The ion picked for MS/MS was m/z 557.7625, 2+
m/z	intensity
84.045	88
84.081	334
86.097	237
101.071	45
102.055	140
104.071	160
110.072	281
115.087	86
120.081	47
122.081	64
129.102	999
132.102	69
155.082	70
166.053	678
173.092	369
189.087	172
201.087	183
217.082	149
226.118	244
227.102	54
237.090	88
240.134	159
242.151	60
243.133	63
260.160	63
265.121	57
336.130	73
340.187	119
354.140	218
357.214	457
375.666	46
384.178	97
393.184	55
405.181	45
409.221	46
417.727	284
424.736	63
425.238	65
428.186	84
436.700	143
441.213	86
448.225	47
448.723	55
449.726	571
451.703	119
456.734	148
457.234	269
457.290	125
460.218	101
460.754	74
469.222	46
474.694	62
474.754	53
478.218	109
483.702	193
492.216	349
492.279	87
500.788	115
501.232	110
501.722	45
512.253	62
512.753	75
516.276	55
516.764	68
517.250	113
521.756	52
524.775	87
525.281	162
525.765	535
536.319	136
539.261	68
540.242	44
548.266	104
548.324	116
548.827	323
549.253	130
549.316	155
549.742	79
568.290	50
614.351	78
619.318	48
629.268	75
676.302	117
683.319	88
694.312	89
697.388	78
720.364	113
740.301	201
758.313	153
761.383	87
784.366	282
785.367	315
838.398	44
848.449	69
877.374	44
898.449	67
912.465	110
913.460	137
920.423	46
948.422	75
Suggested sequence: SEHM[+15.9949]KEPQL (99%)
Formula: C46H75N13O17S | Calculated mass: 1113.5125 Da | Share of listed intensity explained: 40% | Bonds covered: 7 of 8 | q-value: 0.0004 | Stretches of unproven order: S1-E2
Assignments:
m/z 84.045: Imm-E-H2O
m/z 84.081: Imm-K-NH3
m/z 86.097: Imm-L/I
m/z 101.071: Imm-Q
m/z 102.055: Imm-E
m/z 110.072: Imm-H
m/z 132.102: y1
m/z 189.087: a2
m/z 217.082: b2
m/z 242.151: y2-H2O
m/z 243.133: y2-NH3
m/z 260.160: y2
m/z 336.130: b3-H2O
m/z 340.187: y3-NH3
m/z 354.140: b3
m/z 357.214: y3
m/z 405.181: internal M[+15.9949]KE
m/z 417.727: y7-CH4SO++
m/z 428.186: b7++
m/z 441.213: y7-NH3++
m/z 449.726: y7++
m/z 483.702: b8-NH3++
m/z 492.216: b8++
m/z 525.765: precursor-CH4SO++
m/z 549.253: precursor-NH3++
m/z 614.351: y5
m/z 629.268: b5
m/z 694.312: b6-CH4SO
m/z 697.388: y6-CH4SO
m/z 740.301: b6-H2O
m/z 758.313: b6
m/z 761.383: y6
m/z 898.449: y7
Likely also present: AEKTDRFVM[+15.9949] (2+), giving y1 166.053, b2 201.087, y2 265.121, y4 568.290, y5 683.319, y6 784.366, y7 912.465

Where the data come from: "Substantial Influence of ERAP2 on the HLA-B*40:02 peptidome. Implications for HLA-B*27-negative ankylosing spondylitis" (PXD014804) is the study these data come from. In terms of species, the sample is from Homo sapiens. HLA class I peptides immunopurified from 1x10^9 cells with W6/32 antibody, eluted with 1% TFA, 5 kDa filtered; Reprosil C18-Aqua capillary column, 180 min 7-40% acetonitrile gradient, Q Exactive Plus data-dependent MS/MS. The spectra come from peptides that were not subjected to protease digestion. Fragmented using HCD.